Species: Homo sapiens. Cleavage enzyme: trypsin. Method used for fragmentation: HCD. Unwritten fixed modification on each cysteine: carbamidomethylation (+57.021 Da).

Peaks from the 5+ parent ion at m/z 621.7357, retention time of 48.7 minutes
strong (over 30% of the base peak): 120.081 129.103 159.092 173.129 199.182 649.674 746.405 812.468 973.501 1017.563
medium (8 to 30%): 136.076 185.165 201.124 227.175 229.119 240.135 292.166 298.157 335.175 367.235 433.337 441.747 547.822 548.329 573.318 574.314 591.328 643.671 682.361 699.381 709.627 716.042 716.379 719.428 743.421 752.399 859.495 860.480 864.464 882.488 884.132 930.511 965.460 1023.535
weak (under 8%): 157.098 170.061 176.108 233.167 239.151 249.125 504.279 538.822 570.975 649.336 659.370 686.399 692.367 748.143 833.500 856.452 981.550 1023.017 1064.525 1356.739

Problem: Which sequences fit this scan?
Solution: VGLWKDIFTVSMNEKFDLVYKQKMGK
Conf.: near certain

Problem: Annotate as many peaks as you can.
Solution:
imm. F	120.08
a(2)	129.10
imm. W	159.09
y(16)++	973.50
int TV-CO	173.13
b(7)	812.47
y(7)	882.49
int TV	201.12
y(14)++	864.46
y(5)	591.33
y(18)+++ 13C	716.38
imm. Y	136.08
y(3)	335.18
y(17)+++	682.36
y(18)+++	716.04
y(9)++ 13C	548.33
b(6)	699.38
y(6)	719.43
int YK	292.17
y(9)++	547.82
int DI	229.12
y(7)++	441.75
y(16)+++	649.34
b(2)	157.10
int FT	249.13
y(8)	981.55
y(11)	1356.74

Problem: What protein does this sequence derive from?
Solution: Sulfotransferase 4A1 (SULT4A1, Q9BR01), residues 250 to 275.

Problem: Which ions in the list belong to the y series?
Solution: y3, y5, y6, y7, y8, y9, y11, y14, y16, y17 and y18.

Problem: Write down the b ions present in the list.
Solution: b2, b6 and b7.